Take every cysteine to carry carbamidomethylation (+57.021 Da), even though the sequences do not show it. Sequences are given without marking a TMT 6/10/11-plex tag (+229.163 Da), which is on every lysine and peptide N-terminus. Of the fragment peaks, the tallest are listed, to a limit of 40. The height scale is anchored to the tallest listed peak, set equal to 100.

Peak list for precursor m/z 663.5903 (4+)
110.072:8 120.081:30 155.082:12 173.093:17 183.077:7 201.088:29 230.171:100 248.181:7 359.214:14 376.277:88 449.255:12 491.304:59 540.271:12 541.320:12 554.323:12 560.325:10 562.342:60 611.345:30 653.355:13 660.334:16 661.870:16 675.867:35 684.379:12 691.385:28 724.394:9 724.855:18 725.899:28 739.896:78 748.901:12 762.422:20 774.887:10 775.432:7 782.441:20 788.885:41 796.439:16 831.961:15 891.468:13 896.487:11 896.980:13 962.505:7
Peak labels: y1 at 376.277, y2 at 491.304, y3 at 562.342, y4 at 691.385, y5 at 762.422, y6 at 891.468, y7 at 962.505, b1 at 359.214, b9(2+) at 660.334, b10(2+) at 724.855, b11(2+) at 788.885, b3-98 at 541.320, b6-98(2+) at 449.255, b8-98(2+) at 554.323, b9-98(2+) at 611.345, b10-98(2+) at 675.867, b11-98(2+) at 739.896, b12-98(2+) at 796.439, b13-98(2+) at 831.961, b14-98(2+) at 896.487, int AE-28 at 173.093, int AE-18 at 183.077, int AE at 201.088, cleaved tag at 230.171, b14-98(2+)+i at 896.980
Best match: ELS(ph)AERPLNEQIAEAEADK 99%
Elemental formula: C104[13C]8H186N27[15N]2O42P
Bonds covered: 11 of 18
Organism: Mus musculus
Precursor neutral mass: 2650.332 Da
Order not shown by the fragments: L2-N9

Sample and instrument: Species of origin: Mus musculus. Conditions of this sample: strain: C57BL/6J; material: pancreatic islets.